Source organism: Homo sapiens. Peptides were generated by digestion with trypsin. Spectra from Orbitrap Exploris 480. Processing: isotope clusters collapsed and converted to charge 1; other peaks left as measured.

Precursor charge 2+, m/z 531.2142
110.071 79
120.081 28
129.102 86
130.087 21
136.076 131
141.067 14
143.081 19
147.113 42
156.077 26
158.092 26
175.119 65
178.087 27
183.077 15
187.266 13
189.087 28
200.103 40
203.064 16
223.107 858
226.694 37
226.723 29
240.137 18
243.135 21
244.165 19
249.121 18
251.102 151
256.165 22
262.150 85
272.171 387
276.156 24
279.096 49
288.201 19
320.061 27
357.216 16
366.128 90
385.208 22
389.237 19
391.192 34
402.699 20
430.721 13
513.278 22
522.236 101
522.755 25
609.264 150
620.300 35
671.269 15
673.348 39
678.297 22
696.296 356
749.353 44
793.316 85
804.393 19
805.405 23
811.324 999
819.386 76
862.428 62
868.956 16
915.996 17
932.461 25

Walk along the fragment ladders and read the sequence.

The precursor, m/z 531.2142 with charge state 2+, has neutral mass 1060.414 Da.

y fragments, read from the C-terminus, starting with one water and one proton (19.018):
y1 175.119: +156.101 = R
y2 262.150: +87.031 = S
y3 391.192: +129.042 = E
y4 522.236: +131.044 = M
y5 609.264: +87.028 = S
y6 696.296: +87.032 = S
y7 811.324: +115.028 = D
What is left from the last y ion to MH+: 250.10 = tentatively S + Y, order unknown

The b series is read from the N-terminus and starts from a proton (1.007):
b2 251.102: +250.095 = tentatively S + Y, order unknown
b3 366.128: +115.026 = D

What the steps support is {250.095}DSSMESR; they leave the rest open.

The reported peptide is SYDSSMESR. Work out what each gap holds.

Gap 250.095 -> SY (250.095)
Calculated mass 1060.413 Da; observed 1060.414 Da.

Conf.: 99%
Assignments: 136.076 is imm Y; 158.092 is y1-17; 175.119 is y1; 203.064 is int(DS); 223.107 is a2; 251.102 is b2; 262.150 is y2; 279.096 is int(YD); 366.128 is b3; 391.192 is y3; 522.236 is y4; 609.264 is y5; 696.296 is y6; 793.316 is y7-18; 811.324 is y7